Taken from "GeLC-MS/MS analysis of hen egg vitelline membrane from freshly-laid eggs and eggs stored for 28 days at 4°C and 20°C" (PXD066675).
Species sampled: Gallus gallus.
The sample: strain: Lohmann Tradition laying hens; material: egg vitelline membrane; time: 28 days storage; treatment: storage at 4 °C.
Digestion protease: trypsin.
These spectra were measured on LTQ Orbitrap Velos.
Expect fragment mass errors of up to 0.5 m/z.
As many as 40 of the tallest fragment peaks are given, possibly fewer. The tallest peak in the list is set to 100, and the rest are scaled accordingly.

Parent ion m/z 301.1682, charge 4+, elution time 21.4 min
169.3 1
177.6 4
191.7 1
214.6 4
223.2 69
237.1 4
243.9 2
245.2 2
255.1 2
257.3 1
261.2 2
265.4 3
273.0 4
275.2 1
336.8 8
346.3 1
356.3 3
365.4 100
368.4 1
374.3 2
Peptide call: VNC[+57.0215]VGLFHKK (near certain)
Modifications: carbamidomethylation on C3
Chemical formula: C54H88N16O13S
Theoretical neutral mass: 1200.6437 Da
Precursor mass error: -0.0 ppm
Intensity explained: 50%
Bond coverage: 2 of 9
Protein's organism: Gallus gallus
Order taken from the database: V1-V4, L6-K10
Peak labels:
y5²⁺ 336.8
y6²⁺ 365.4